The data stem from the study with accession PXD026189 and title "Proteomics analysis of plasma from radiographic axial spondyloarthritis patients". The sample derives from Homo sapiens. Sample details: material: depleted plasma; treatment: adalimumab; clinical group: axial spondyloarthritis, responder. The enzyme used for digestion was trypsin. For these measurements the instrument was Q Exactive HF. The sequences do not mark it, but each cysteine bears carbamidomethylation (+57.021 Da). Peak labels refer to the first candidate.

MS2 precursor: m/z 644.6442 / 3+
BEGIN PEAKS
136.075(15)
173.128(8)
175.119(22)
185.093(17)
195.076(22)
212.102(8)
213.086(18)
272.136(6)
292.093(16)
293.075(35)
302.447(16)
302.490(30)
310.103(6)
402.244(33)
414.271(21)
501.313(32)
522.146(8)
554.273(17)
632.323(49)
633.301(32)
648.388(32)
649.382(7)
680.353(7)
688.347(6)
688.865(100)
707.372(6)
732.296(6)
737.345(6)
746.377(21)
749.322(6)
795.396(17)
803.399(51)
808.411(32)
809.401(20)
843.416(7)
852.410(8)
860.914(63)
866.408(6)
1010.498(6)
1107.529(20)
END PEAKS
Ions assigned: 175.119 (y1 +R), 402.244 (y3 +LN), 501.313 (y4 +V), 648.388 (y5 +F), 808.411 (y6 +C), 1107.529 (y8 +PW(ox)), 554.273 (y8++), 632.323 (y9++ +R), 688.865 (y10++ +I), 746.377 (y11++ +D), 803.399 (y12++ +N), 860.914 (y13++ +D), 212.102 (b2 +NP), 272.136 (y2-NH3), 680.353 (y10-NH3++), 195.076 (b2-NH3), 310.103 (b3-NH3), 185.093 (internal PD-CO), 213.086 (internal PD)
Ranked matches: {"NPDNDIRPW(ox)CFVLNR": "70%"}
Measured neutral mass: 1930.911 Da